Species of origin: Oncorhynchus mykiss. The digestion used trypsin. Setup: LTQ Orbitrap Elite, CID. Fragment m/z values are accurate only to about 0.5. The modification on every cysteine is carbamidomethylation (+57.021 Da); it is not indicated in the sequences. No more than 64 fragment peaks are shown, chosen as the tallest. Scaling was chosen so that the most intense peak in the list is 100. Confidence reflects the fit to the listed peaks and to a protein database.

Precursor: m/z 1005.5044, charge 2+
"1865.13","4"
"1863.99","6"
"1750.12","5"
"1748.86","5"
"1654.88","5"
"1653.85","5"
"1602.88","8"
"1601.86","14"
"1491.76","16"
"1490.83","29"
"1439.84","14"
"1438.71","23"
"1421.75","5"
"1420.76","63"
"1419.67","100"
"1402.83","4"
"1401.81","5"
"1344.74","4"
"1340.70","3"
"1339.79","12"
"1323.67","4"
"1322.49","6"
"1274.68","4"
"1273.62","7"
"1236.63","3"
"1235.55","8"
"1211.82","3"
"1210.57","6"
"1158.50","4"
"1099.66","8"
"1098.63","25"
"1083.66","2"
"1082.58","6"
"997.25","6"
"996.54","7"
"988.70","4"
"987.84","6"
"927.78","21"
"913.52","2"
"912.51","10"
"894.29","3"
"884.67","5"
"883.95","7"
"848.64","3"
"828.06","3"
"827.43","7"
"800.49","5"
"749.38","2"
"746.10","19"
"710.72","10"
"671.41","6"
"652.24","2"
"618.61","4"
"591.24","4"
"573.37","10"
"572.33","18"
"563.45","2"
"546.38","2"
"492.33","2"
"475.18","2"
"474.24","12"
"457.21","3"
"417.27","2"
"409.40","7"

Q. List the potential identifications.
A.
#1 GVSLYAPSHGLQEVYFDK	99%

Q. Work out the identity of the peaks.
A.
mz,ion
409.40,y3
492.33,a5
563.45,a6
572.33,y4
591.24,b6
618.61,y10^2+
671.41,y5
710.72,y12^2+
746.10,y13^2+
800.49,y6
827.43,y14^2+
883.95,y15^2+
912.51,b9
913.52,b9 isotope
927.78,y16^2+
996.54,prec-H2O^2+
1082.58,b11
1083.66,b11 isotope
1098.63,y9
1099.66,y9 isotope
1210.57,b12
1235.55,y10
1236.63,y10 isotope
1339.79,b13
1340.70,b13 isotope
1401.81,y12-H2O
1402.83,y12-H2O isotope
1419.67,y12
1420.76,y12 isotope
1438.71,b14
1439.84,b14 isotope
1490.83,y13
1491.76,y13 isotope
1601.86,b15
1602.88,b15 isotope
1653.85,y14
1654.88,y14 isotope
1863.99,b17
1865.13,b17 isotope

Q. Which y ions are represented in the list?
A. y3, y4, y5, y6, y9, y10, y12, y13, y14, y15 and y16.